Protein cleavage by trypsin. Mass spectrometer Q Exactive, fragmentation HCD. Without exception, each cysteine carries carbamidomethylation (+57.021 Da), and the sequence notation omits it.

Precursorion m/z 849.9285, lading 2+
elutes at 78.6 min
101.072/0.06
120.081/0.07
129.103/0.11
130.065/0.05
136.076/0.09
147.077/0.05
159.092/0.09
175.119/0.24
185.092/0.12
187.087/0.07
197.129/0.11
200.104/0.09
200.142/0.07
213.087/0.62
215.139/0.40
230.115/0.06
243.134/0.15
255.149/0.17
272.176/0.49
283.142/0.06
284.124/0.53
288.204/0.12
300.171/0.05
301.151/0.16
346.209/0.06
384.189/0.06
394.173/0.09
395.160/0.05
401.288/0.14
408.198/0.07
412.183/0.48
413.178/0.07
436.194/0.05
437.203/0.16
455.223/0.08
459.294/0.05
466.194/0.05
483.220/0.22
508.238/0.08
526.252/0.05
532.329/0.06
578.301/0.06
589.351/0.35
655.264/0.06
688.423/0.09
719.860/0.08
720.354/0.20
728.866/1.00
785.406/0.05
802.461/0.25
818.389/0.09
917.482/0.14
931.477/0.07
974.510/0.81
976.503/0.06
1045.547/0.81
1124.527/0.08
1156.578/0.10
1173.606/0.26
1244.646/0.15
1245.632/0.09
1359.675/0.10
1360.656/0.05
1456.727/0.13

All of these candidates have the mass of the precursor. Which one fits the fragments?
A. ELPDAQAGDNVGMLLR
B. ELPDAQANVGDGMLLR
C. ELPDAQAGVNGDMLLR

Answer: A

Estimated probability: 0.99
Explained peaks: 101.072 imm(Q); 175.119 y1; 185.092 int(PD-28); 200.104 int(AQ); 213.087 int(PD); 215.139 a2; 243.134 b2; 284.124 int(PDA); 288.204 y2; 401.288 y3; 412.183 int(PDAQ); 437.203 b4-18; 483.220 int(PDAQA); 508.238 b5-18; 526.252 b5; 532.329 y4; 578.301 y11-18^2+; 589.351 y5; 688.423 y6; 719.860 y14-18^2+; 720.354 y14-17^2+; 728.866 y14^2+; 785.406 y15^2+; 802.461 y7; 917.482 y8; 974.510 y9; 1045.547 y10; 1156.578 y11-17; 1173.606 y11; 1244.646 y12; 1359.675 y13; 1456.727 y14